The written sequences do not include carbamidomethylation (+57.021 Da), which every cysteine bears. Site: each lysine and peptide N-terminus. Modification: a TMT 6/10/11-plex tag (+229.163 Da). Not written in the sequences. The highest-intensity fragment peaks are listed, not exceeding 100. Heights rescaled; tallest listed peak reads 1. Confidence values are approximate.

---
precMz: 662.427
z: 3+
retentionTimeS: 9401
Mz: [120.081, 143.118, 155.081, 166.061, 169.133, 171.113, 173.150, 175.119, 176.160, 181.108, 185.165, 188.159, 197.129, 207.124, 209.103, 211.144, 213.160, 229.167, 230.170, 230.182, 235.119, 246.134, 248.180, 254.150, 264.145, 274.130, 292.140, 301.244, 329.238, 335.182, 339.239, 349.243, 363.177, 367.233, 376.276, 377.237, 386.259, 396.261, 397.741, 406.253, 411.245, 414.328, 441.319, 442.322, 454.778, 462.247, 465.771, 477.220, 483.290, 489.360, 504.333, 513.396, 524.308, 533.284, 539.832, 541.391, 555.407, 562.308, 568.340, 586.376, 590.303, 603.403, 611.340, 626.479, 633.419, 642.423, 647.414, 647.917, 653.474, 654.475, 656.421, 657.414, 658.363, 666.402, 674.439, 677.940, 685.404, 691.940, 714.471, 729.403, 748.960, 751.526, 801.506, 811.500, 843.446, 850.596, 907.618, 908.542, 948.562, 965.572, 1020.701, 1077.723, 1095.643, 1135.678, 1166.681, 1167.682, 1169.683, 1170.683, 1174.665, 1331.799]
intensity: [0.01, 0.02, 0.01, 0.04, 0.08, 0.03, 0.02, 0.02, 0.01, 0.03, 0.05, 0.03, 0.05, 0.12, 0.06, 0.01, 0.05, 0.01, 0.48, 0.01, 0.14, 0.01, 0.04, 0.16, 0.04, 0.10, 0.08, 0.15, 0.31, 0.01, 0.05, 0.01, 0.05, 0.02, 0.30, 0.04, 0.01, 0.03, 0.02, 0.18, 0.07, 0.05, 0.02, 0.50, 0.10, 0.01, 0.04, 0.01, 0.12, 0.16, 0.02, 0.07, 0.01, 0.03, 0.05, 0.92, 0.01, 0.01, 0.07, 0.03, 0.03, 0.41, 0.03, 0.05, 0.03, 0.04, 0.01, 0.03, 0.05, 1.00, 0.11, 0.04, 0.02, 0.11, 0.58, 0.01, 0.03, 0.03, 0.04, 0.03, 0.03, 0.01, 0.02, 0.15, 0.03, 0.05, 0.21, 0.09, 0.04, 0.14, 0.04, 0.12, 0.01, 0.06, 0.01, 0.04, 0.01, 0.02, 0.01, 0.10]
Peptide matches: {"VIVIPVGIGPHANLK": 0.99}
PTMs: only the fixed ones
Chemical formula: C88[13C]8H163N21[15N]2O21
Monoisotopic mass: 1984.2603 Da
Share of listed intensity explained: 86%
Bonds covered: 14 of 14
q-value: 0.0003
From protein: von Willebrand factor (VWF, P04275)
Residues: 1409-1423
Species: Homo sapiens
Explained peaks: 376.276 (y_1); 489.360 (y_2); 603.403 (y_3); 674.439 (y_4); 811.500 (y_5); 406.253 (y_5^2+); 908.542 (y_6); 454.778 (y_6^2+); 965.572 (y_7); 483.290 (y_7^2+); 539.832 (y_8^2+); 1135.678 (y_9); 568.340 (y_9^2+); 1331.799 (y_11); 666.402 (y_11^2+); 329.238 (b_1); 442.322 (b_2); 541.391 (b_3); 654.475 (b_4); 751.526 (b_5); 850.596 (b_6); 907.618 (b_7); 1020.701 (b_8); 1077.723 (b_9); 656.421 (b_11^2+); 691.940 (b_12^2+); 748.960 (b_13^2+); 586.376 (y_3-NH3); 657.414 (y_4-NH3); 397.741 (y_5-NH3^2+); 647.414 (b_11-H2O^2+); 301.244 (a_1); 414.328 (a_2); 513.396 (a_3); 626.479 (a_4); 143.118 (internal-GI-CO); 155.081 (internal-GP); 169.133 (internal-PV-CO); 171.113 (internal-GI); 181.108 (internal-HA-CO); 185.165 (internal-IV-CO); 197.129 (internal-PV); 207.124 (internal-PH-CO); 209.103 (internal-HA); 211.144 (internal-IP); 213.160 (internal-IV); 235.119 (internal-PH); 254.150 (internal-PVG); 292.140 (internal-GPH); 363.177 (internal-GPHA); 367.233 (internal-IPVG); 533.284 (internal-PHANL); 230.170 (tag ion)

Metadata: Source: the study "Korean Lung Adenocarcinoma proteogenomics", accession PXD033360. Organism of origin: Homo sapiens. Protein digestion was performed with trypsin. For these measurements the instrument was Q Exactive and fragmentation was done by HCD.